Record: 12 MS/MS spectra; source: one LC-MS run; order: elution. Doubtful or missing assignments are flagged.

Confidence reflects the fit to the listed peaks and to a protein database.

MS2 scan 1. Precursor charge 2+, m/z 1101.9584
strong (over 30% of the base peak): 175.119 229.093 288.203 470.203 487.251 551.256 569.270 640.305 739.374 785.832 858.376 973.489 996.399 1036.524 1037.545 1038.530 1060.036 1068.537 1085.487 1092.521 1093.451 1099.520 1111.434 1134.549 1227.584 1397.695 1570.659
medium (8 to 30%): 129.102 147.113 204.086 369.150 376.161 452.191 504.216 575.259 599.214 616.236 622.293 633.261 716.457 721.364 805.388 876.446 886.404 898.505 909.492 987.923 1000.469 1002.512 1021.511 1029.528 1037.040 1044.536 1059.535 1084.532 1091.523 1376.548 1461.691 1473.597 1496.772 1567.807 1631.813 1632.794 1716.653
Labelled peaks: 785.83 is y13(2+), 487.25 is y4, 1570.66 is y13, 1093.45 is prec-17(2+), 229.09 is b2, 996.40 is y8, 1111.43 is y9, 633.26 is b6, 1376.55 is y11, 575.26 is int. PPHQN(deam), 616.24 is b6-17, 504.22 is b5, 147.11 is y1, 129.10 is y1-18, 376.16 is b3, 1473.60 is y12, 1716.65 is b15, 987.92 is y17(2+)
Proposed peptide: NNFGAEPPHQN(deam)GEC(cam)YPNEK
Confidence: high
Intensity explained: 30%
Protein match: Heat shock protein 105 kDa (HSPH1, Q92598)

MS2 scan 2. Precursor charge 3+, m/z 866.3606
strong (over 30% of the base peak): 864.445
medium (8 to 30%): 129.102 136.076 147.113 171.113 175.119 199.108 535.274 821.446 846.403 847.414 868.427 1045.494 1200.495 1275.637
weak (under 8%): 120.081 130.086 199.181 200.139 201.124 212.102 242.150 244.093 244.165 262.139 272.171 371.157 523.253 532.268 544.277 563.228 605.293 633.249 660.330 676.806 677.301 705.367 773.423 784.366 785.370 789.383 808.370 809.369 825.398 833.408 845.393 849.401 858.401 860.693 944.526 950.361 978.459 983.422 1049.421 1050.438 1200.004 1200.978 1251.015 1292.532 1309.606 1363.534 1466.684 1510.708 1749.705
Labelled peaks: 129.10 is y1-18, 171.11 is a2, 147.11 is y1, 199.11 is b2, 262.14 is y2, 950.36 is y8, 120.08 is imm. F, 1200.00 is y21(2+), 1049.42 is y9, 563.23 is y5, 130.09 is y1-17, 860.69 is prec-17(3+), 371.16 is b4, 1749.71 is y15, 633.25 is b6, 1292.53 is y11, 1363.53 is y12
Proposed peptide: PTGDFDSKPSW(ox)ADQVEEEGEDDK
Confidence: medium
Other candidates: PTGDFDSKP(ox)SWADQVEEEGEDDK - very low

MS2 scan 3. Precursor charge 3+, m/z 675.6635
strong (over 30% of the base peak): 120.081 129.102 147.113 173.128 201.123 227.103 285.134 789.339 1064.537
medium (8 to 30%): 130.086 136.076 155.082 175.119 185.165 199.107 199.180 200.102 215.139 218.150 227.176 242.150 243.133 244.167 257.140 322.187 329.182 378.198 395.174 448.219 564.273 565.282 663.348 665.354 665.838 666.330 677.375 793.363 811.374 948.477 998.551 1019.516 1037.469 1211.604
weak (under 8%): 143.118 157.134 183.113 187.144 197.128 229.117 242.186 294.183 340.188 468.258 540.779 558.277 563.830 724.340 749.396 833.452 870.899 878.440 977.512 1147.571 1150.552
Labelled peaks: no assignments
Proposed peptide: no reliable match

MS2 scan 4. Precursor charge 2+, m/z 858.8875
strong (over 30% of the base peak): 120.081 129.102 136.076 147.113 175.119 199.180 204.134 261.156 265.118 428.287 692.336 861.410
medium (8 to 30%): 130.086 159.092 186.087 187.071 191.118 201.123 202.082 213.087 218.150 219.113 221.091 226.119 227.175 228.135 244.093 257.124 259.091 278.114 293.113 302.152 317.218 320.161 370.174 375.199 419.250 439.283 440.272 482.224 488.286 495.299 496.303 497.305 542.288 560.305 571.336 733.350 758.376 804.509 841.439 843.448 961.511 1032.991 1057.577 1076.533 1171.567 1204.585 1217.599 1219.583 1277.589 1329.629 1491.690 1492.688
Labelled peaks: 120.08 is imm. F, 204.13 is y2, 136.08 is imm. Y, 129.10 is y1-18, 147.11 is y1, 265.12 is a2, 293.11 is b2, 843.45 is y8, 130.09 is y1-17, 1277.59 is y11, 159.09 is imm. W
Proposed peptide: EYFSW(diox)EGAFQHVGK
Confidence: low

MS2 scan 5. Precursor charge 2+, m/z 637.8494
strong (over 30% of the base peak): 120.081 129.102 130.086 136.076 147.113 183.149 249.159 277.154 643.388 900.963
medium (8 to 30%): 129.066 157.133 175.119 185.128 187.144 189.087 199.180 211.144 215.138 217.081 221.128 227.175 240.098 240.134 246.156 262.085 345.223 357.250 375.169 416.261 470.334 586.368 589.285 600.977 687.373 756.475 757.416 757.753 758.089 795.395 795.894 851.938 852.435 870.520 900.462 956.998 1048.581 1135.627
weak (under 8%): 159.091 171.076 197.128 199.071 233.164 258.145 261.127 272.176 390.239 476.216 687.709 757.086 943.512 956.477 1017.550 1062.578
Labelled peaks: 643.39 is y7, 870.52 is y9, 240.13 is b2-18, 175.12 is y1, 756.48 is y8, 586.37 is y6, 246.16 is y2, 416.26 is y4, 345.22 is y3, 258.15 is b2, 1017.55 is y10
Proposed peptide: (carb)-TLM(ox)NLGGLAVAR
Confidence: fairly high
Intensity explained: 19%
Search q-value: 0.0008
Protein match: Transgelin-2 (TAGLN2, P37802)

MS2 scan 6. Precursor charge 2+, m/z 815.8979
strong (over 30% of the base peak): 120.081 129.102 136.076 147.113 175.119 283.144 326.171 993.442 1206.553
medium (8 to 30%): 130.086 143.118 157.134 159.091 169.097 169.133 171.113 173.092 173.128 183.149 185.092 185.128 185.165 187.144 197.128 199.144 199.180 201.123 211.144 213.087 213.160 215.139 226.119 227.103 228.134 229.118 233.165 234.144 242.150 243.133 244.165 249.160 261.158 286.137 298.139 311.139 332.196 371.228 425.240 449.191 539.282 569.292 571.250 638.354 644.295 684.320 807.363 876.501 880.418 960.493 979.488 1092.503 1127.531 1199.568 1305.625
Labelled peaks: 136.08 is imm. Y, 326.17 is b3, 993.44 is y8, 1206.55 is y10, 175.12 is y1, 213.09 is b2, 807.36 is y7, 1305.63 is y11, 159.09 is imm. W, 185.09 is a2, 425.24 is b4, 644.30 is y6, 638.35 is b6, 1092.50 is y9, 539.28 is b5
Proposed peptide: DPIVNVWYSVN(-nh3)GER
Confidence: medium

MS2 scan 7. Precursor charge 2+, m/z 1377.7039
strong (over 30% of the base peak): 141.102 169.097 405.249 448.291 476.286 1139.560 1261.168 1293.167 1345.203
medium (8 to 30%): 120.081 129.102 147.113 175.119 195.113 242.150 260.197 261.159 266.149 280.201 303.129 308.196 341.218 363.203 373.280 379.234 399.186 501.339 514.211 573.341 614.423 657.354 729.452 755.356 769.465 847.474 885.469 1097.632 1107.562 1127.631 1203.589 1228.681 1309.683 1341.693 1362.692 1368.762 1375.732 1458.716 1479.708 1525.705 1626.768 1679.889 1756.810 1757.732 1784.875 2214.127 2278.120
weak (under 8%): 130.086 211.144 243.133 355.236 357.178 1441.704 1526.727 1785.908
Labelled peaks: 476.29 is b5, 169.10 is b2, 1139.56 is y20(2+), 1293.17 is y23(2+), 141.10 is a2, 1345.20 is prec-64(2+), 405.25 is int. PPPL, 448.29 is a5, 266.15 is b3, 308.20 is int. PPL, 614.42 is y5, 1107.56 is y20-64(2+), 1127.63 is y10, 514.21 is int. PTAED, 147.11 is y1, 1626.77 is b15, 373.28 is y3, 501.34 is y4, 2278.12 is y20, 129.10 is y1-18, 1341.69 is y24(2+), 260.20 is y2, 195.11 is int. PP, 363.20 is b4, 769.47 is b8, 2214.13 is y20-64, 242.15 is int. IQ, 573.34 is b6, 1228.68 is y11, 729.45 is y6, 1309.68 is y24-64(2+), 399.19 is int. PTAE, 130.09 is y1-17, 355.24 is int. IQL, 357.18 is int. DIQ, 211.14 is int. PL
Proposed peptide: APPPLPPVYSM(ox)ETETPTAEDIQLLK selected as M+1
Confidence: high
Intensity explained: 74%
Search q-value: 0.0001
Protein match: Serine/threonine-protein phosphatase 2A 56 kDa regulatory subunit delta isoform (PPP2R5D, Q14738)

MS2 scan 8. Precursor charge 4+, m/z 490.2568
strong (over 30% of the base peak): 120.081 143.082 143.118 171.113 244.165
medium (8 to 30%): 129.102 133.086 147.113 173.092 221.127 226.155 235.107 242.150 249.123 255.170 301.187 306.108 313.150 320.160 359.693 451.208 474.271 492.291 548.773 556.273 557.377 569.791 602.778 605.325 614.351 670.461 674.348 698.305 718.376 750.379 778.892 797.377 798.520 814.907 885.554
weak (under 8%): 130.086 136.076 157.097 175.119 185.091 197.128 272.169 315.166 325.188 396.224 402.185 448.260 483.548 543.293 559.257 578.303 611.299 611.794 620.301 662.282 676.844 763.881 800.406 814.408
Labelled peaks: 129.10 is y1-18, 147.11 is y1, 605.33 is y7, 315.17 is b3, 676.84 is b12(2+), 136.08 is imm. Y, 130.09 is y1-17
Proposed peptide: DAKELVGYYIEASVAGSGK selected as M+1
Confidence: low
Other candidates: KPEKPLFSSASPQDSSPR - very low

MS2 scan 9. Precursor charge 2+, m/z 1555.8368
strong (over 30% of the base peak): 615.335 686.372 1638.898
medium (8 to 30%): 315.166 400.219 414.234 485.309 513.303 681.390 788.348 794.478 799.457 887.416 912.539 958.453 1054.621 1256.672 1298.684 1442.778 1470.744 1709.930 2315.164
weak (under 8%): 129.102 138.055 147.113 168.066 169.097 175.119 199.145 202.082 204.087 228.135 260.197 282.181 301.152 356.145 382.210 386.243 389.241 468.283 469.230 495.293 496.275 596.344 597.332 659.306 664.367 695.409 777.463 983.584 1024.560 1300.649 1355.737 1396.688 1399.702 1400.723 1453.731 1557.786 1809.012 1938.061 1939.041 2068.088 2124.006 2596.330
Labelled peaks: 615.34 is y5, 686.37 is y6, 1638.90 is y16, 1709.93 is y17, 513.30 is b5, 799.46 is y7, 414.23 is int. VSNL, 794.48 is b8, 912.54 is y8, 1442.78 is y14, 1256.67 is y12, 681.39 is b7, 1054.62 is y10, 485.31 is a5, 400.22 is b4, 315.17 is int. SNL, 2315.16 is y22, 1470.74 is b14, 1298.68 is y25(2+), 1809.01 is y18, 659.31 is int. PAITM(ox)E, 496.28 is b5-17, 1399.70 is b13, 356.15 is int. PEE, 282.18 is int. LPA, 983.58 is y9, 469.23 is int. PEEI, 1024.56 is b10-18, 202.08 is int. SN, 664.37 is b7-17, 777.46 is b8-17, 1453.73 is b14-17, 1355.74 is y13, 1300.65 is b12, 169.10 is int. PA, 389.24 is y3, 129.10 is y1-18, 382.21 is b4-18, 199.15 is b2, 260.20 is y2, 1938.06 is y19, 147.11 is y1, 301.15 is int. VSN, 2596.33 is y25, 495.29 is b5-18, 597.33 is y5-18, 228.14 is int. NL
Proposed peptide: VVSNLPAITM(ox)EEVAPVSVSDAALLAPEEIK selected as M+2
Confidence: high
Intensity explained: 84%
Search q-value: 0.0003
Protein match: U3 small nucleolar ribonucleoprotein protein MPP10 (MPHOSPH10, O00566)

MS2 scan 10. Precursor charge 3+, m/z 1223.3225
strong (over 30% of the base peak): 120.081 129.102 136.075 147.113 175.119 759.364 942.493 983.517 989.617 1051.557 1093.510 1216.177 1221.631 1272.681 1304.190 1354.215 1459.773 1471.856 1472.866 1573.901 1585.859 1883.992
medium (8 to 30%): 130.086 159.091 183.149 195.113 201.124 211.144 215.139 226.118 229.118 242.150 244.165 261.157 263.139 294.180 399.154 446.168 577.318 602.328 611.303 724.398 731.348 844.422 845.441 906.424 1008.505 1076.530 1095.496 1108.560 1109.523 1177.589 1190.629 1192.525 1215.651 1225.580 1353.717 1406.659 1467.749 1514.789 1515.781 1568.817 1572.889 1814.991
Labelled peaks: 120.08 is imm. F, 1304.19 is y24(2+), 147.11 is y1, 1354.22 is y25(2+)+i, 1883.99 is y17, 759.36 is y7, 129.10 is y1-18, 1459.77 is y27(2+), 942.49 is y17(2+), 130.09 is y1-17, 906.42 is y8, 1353.72 is y25(2+), 611.30 is int. PEGDVL, 1076.53 is y10, 844.42 is b8-17, 1514.79 is y28-18(2+), 399.15 is int. PEGD, 1568.82 is y14-18, 731.35 is b7-17
Proposed peptide: FTVSANQLVVPEGDVLLPLSLM(ox)HIAVFPNAQSDK selected as M+2
Confidence: low

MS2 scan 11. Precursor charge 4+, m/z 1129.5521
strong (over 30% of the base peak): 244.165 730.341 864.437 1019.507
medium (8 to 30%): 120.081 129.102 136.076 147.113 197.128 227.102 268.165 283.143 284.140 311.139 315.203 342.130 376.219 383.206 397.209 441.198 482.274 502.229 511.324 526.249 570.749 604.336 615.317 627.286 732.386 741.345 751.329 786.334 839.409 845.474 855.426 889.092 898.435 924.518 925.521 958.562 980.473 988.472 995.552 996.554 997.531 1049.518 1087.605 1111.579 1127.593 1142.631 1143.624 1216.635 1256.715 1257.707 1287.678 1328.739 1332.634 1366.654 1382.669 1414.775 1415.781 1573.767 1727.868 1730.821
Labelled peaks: 864.44 is y7, 244.17 is y2, 1019.51 is b9, 732.39 is b6, 147.11 is y1, 136.08 is imm. Y, 845.47 is b7, 120.08 is imm. F, 988.47 is b26(3+), 129.10 is y1-18, 1730.82 is b15-17
Proposed peptide: VFPMEKLSSFSHEEVQMILC(cam)GNQSPSWAAEDIINYTEPK selected as M+3
Confidence: low
Other candidates: VPRSTQQC(cam)PSANDSMGDERTAVSLVTALPGRPSSC(cam)VSVTDGPK - very low; VFPMEKLSSFSHEEVQMILC(cam)GN(deam)QSPSWAAEDIINYTEPK selected as M+2 - very low

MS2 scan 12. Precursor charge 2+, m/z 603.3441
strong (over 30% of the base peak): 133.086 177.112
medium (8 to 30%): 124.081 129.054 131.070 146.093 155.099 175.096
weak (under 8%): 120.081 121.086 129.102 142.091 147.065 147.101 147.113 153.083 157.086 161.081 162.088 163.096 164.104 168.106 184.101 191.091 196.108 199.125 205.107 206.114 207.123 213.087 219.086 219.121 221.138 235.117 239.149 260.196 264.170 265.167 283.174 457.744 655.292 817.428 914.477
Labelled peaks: 260.20 is y2, 120.08 is imm. F, 817.43 is b6, 129.10 is y1-18, 147.11 is y1
Proposed peptide: REQFKQQLK selected as M+1
Confidence: very low
Other candidates: KLFDQAN(deam)KLK - very low; KLFDQ(deam)ANKLK - very low

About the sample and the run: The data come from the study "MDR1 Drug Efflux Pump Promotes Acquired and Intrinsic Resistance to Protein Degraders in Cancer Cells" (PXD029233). Species: Homo sapiens. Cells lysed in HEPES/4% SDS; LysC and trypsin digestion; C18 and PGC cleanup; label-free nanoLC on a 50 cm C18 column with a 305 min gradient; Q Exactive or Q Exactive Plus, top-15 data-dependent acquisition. The sample: strain: SUM159; material: cancer cells; resistance: MZ1-resistant; extract: total proteome. Digested with trypsin. Fragmented by HCD.